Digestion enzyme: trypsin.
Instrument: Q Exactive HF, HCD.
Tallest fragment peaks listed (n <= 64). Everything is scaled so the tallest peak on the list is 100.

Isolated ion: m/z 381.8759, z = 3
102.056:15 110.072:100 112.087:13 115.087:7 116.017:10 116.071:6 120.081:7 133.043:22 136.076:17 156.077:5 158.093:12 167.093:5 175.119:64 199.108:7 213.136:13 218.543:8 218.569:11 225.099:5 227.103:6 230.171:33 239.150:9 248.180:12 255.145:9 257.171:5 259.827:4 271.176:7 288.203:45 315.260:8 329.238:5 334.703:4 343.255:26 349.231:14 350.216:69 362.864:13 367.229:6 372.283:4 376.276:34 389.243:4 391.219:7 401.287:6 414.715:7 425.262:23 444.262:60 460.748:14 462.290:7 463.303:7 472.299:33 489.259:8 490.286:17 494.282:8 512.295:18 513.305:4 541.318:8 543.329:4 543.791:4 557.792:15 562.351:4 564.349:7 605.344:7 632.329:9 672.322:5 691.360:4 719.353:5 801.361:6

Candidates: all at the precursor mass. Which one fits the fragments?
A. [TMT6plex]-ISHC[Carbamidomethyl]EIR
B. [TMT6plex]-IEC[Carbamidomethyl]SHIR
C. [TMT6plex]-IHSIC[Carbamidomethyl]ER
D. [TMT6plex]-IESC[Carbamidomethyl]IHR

B

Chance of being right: 99%
Marked peaks: {"imm. E": 102.056, "imm. H": 110.072, "imm. R-NH3": 112.087, "imm. C(cam)": 133.043, "y1-NH3": 158.093, "y1": 175.119, "y3^2+": 213.136, "internal SH": 225.099, "tag ion": 230.171, "y2-NH3": 271.176, "y2": 288.203, "a1": 315.260, "b1": 343.255, "y3": 425.262, "b2": 472.299, "y4-H2O": 494.282, "y4": 512.295, "b3": 632.329, "y5": 672.322, "b4": 719.353, "y6": 801.361}